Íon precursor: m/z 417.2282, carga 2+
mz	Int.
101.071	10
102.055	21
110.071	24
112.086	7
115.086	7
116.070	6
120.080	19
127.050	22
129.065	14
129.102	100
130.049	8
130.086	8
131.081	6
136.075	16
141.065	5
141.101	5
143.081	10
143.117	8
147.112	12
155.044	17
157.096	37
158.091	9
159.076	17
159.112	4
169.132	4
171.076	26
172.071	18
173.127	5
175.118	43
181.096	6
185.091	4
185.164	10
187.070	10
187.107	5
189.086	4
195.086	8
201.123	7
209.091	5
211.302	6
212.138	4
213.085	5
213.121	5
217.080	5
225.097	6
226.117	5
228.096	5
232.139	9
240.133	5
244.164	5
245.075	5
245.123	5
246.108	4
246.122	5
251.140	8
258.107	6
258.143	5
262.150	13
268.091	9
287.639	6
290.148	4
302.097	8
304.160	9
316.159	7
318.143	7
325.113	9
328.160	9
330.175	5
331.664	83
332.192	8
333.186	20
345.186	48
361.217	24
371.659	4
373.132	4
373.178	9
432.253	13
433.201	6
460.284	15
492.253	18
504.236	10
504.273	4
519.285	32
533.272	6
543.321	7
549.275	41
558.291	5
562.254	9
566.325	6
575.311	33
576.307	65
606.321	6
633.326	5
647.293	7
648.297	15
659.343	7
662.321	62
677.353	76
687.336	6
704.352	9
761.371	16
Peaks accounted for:
- y1 +R, 175.118
- y2 +G, 232.139
- y3 +T, 333.186
- y4 +V, 432.253
- y5 +S, 519.285
- y6 +G, 576.307
- y7 +T, 677.353
- b2 +GV, 157.096
- b3 +T, 258.143
- y1-NH3, 158.091
- y3-NH3, 316.159
- y5-H2O++, 251.140
- y6-H2O, 558.291
- y7-H2O++, 330.175
- b3-H2O, 240.133
- a2, 129.102
- internal-TGS-H2O, 228.096
- internal-TGS, 246.108
- imm(R-NH3), 112.086
Candidate: GVTGSVTGR (confident)
Modified residues: none; Formula: C33H60N12O13; Calculated mass: 832.4403 Da; Neutral mass: 832.442 Da; Cleavage: one end was not made by the enzyme

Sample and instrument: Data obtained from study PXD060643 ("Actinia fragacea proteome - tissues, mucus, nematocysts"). The sample was prepared from Actinia fragacea. Sample details: extract: SDT buffer protein extract, trypsin digest. The digesting enzyme was trypsin. The instrument was Q Exactive HF.